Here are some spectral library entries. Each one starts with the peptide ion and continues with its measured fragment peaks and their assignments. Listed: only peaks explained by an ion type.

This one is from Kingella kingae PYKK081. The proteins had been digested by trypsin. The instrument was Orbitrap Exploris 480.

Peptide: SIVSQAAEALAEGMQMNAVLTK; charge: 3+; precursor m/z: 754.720
<peaks>
129.102 (0.09) y1-H2O+
130.086 (0.08) y1-NH3+
143.082 (0.03) AA internal
147.113 (0.16) y1+
157.133 (0.05) AL-CO internal
161.074 (0.06) GM-CO internal
173.093 (0.03) AE-CO internal
173.128 (1.00) a2+
185.129 (0.05) AL internal
186.088 (0.03) NA internal
187.072 (0.03) EG internal
187.108 (0.05) VS internal
189.069 (0.04) GM internal
201.088 (0.16) AE internal
201.123 (0.62) b2+
216.098 (0.07) SQ internal
230.149 (0.05) y2-H2O+
248.161 (0.28) y2+
258.109 (0.09) AEG internal
260.106 (0.06) MQ internal
272.125 (0.13) AAE internal
285.157 (0.05) NAV internal
287.135 (0.10) SQA internal
300.192 (0.13) b3+
314.171 (0.04) EAL internal
315.168 (0.04) VSQ internal
317.128 (0.12) GMQ internal
343.162 (0.07) AAEA internal
358.173 (0.05) SQAA internal
361.245 (0.39) y3+
369.214 (0.03) b4-H2O+
385.207 (0.04) AEAL internal
386.205 (0.05) VSQA internal
387.223 (0.04) b4+
416.197 (0.05) MNAV internal
446.170 (0.03) EGMQ internal
460.314 (0.17) y4+
497.274 (0.04) b5-H2O+
515.277 (0.03) b5+
531.351 (0.13) y5+
568.310 (0.08) b6-H2O+
569.296 (0.03) b6-NH3+
586.315 (0.14) b6+
645.395 (0.31) y6+
768.390 (0.10) b8-H2O+
776.435 (0.51) y7+
786.398 (0.14) b8+
839.427 (0.24) b9-H2O+
857.438 (0.34) b9+
886.487 (0.12) y8-H2O+
887.469 (0.20) y8-NH3+
904.494 (0.42) y8+
952.512 (0.06) b10-H2O+
970.517 (0.14) b10+
1035.532 (0.19) y9+
1041.558 (0.04) b11+
1075.534 (0.04) y10-NH3+
1092.555 (0.63) y10+
1203.591 (0.03) y11-H2O+
1204.577 (0.05) y11-NH3+
1221.595 (0.38) y11+
1275.605 (0.03) y12-NH3+
1292.634 (0.37) y12+
1405.714 (0.09) y13+
1476.768 (0.06) y14+
</peaks>
Probability correct: 0.99

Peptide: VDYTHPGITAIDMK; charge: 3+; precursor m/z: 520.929
<peaks>
129.102 (0.24) y1-H2O+
130.087 (0.16) y1-NH3+
136.076 (0.20) immonium Y
147.113 (0.34) y1+
155.082 (0.07) PG internal
173.092 (0.04) TA internal
187.108 (0.26) a2+
197.091 (0.06) y3++
215.103 (0.16) b2+
235.122 (0.07) HP internal
239.116 (0.18) TH internal
251.104 (0.08) DY-CO internal
278.153 (0.53) y2+
279.100 (0.07) DY internal
384.168 (0.07) YTH-H2O internal
393.181 (0.14) y3+
401.206 (0.05) TAID internal
402.176 (0.10) YTH internal
440.253 (0.11) PGITA internal
473.255 (0.06) y9++
506.267 (0.08) y4+
517.203 (0.08) DYTH internal
532.786 (0.07) y10-H2O++
541.786 (0.07) y10++
553.334 (0.06) PGITAI internal
577.300 (0.09) y5+
678.353 (0.15) y6+
848.462 (0.08) y8+
945.511 (1.00) y9+
1461.714 (0.17) y13+
</peaks>
Probability correct: 0.99

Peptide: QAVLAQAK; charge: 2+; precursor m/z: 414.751
<peaks>
129.102 (0.68) y1-H2O+
130.086 (0.62) y1-NH3+
147.113 (1.00) y1+
172.108 (0.29) a2+
182.093 (0.53) b2-H2O+
183.077 (0.17) b2-NH3+
200.104 (0.30) b2+
218.150 (0.52) y2+
313.189 (0.13) LAQ internal
329.188 (0.13) y3-NH3+
346.209 (0.37) y3+
417.245 (0.59) y4+
465.281 (0.23) b5-H2O+
530.333 (0.43) y5+
629.410 (0.12) y6+
</peaks>
Probability correct: 0.99